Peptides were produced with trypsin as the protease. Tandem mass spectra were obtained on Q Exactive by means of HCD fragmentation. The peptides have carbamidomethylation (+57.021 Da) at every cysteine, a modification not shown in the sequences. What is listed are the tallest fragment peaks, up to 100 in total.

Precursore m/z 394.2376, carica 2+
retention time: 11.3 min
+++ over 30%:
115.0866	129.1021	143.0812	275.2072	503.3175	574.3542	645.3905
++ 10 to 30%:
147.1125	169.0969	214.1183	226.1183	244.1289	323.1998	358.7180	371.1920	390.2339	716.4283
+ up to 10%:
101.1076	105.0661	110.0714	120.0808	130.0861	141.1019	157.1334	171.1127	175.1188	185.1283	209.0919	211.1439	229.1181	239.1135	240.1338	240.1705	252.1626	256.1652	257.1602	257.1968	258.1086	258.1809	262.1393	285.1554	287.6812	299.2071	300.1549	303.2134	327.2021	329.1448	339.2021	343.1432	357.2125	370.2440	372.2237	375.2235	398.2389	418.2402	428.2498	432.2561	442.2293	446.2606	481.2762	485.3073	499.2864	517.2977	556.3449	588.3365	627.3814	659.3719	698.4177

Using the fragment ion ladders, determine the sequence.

The precursor at m/z 394.2376, charge 2+, has a neutral mass of 786.461 Da.

Beginning at water plus a proton (19.018), read the y ions from the C-terminus:
y1 147.1125: +128.0947 = K
y2 275.2072: +128.0947 = K
y3 390.2339: +115.0267 = D
y4 503.3175: +113.0836 = L/I
y5 574.3542: +71.0367 = A
y6 645.3905: +71.0363 = A
y7 716.4283: +71.0378 = A
From the end of the y ladder to the whole peptide (MH+): 71.04 = A

b series from the N-terminal end, starting value H+ (1.007):
b2 143.0812: +142.0739 = a mass that would fit A + A
b3 214.1183: +71.0371 = A
b4 285.1554: +71.0371 = A
b5 398.2389: +113.0835 = L/I
From the final b ion to the whole peptide (MH+ minus water): 371.22 = a stretch that the mass alone does not identify

The peptide AAAALDKK is the match, with a theoretical mass of 786.460 Da. The masses do not tell L from I, so that choice is not read from the ladders.

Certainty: 0.99
Peak identities: {"101.1076": "immonium K", "115.0866": "a2+", "129.1021": "y1-H2O+", "130.0861": "y1-NH3+", "143.0812": "b2+", "147.1125": "y1+", "157.1334": "internal AL-CO", "185.1283": "internal AL", "214.1183": "b3+", "229.1181": "internal LD", "244.1289": "internal DK", "252.1626": "y4++", "256.1652": "internal AAL", "257.1602": "a4+", "257.1968": "y2-H2O+", "258.1809": "y2-NH3+", "275.2072": "y2+", "285.1554": "b4+", "287.6812": "y5++", "300.1549": "internal ALD", "323.1998": "y6++", "327.2021": "internal AAAL", "357.2125": "internal LDK", "358.7180": "y7++", "370.2440": "a5+", "371.1920": "internal AALD", "372.2237": "y3-H2O+", "390.2339": "y3+", "398.2389": "b5+", "428.2498": "internal ALDK", "485.3073": "y4-H2O+", "503.3175": "y4+", "556.3449": "y5-H2O+", "574.3542": "y5+", "627.3814": "y6-H2O+", "645.3905": "y6+", "698.4177": "y7-H2O+", "716.4283": "y7+"}